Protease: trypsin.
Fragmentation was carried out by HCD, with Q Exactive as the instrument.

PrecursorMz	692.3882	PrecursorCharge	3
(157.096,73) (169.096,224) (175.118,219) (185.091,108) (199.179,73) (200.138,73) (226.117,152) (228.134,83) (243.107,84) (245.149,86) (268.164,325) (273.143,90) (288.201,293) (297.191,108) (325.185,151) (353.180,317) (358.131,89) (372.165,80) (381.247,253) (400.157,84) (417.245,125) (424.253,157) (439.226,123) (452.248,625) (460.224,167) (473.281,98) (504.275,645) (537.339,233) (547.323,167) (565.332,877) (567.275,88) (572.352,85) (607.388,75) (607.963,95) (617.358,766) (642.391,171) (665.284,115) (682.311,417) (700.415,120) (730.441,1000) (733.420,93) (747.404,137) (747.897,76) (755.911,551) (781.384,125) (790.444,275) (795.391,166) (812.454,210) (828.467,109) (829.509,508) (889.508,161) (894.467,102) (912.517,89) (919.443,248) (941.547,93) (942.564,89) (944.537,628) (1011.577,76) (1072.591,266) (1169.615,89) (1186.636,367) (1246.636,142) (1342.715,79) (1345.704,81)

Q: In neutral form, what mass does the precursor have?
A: 2074.143 Da, the result of (m/z minus 1.00728) times 3.

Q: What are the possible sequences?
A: PSPAVLPAGVNQDVLLSELR
Certainty: 99%

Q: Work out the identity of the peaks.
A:
175.118 → y1
288.201 → y2
417.245 → y3
504.275 → y4
617.358 → y5
730.441 → y6
829.509 → y7
944.537 → y8
1072.591 → y9
1186.636 → y10
1342.715 → y12
755.911 → y14 2+
812.454 → y15 2+
185.091 → b2
353.180 → b4
452.248 → b5
565.332 → b6
733.420 → b8
790.444 → b9
889.508 → b10
1246.636 → b13
1345.704 → b14
1169.615 → y10-NH3
747.404 → y14-NH3 2+
547.323 → b6-H2O
157.096 → a2
325.185 → a4
424.253 → a5
537.339 → a6
169.096 → int(PA)
226.117 → int(PAG)
228.134 → int(AGV)
243.107 → int(NQ)
268.164 → int(PAV)
358.131 → int(NQD)
381.247 → int(PAVL)
439.226 → int(PAGVN)